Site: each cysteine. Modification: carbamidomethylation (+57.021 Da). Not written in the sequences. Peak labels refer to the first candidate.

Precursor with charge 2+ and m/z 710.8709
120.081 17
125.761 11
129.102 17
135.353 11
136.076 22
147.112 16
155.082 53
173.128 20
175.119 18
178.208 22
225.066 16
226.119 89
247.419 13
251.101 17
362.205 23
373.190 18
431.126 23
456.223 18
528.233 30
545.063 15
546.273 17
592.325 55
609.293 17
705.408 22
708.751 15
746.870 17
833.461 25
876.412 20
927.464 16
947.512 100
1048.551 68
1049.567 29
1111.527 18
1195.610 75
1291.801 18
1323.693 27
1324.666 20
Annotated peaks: {"y1": 175.12, "y5": 592.33, "y6": 705.41, "y7": 833.46, "y8": 947.51, "y9": 1048.55, "y10": 1195.61, "y12": 1323.69, "b2": 155.08, "b3": 226.12, "b4": 373.19, "b5-H2O": 456.22, "F immonium": 120.08}
Candidates: {"PGAFTNQIQAAFR": "almost certain"}
Molecular formula: C64H97N19O18 | Theoretical neutral mass: 1419.7259 Da | Matched intensity: 57% | Bond coverage: 9 of 12 | Cleavage: one end was not made by the enzyme

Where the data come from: Species in the dataset: Spodoptera frugiperda and Trichoplusia ni. Proteolysis: trypsin. Where isotope peaks gave a fragment's charge, it was converted to its singly charged m/z.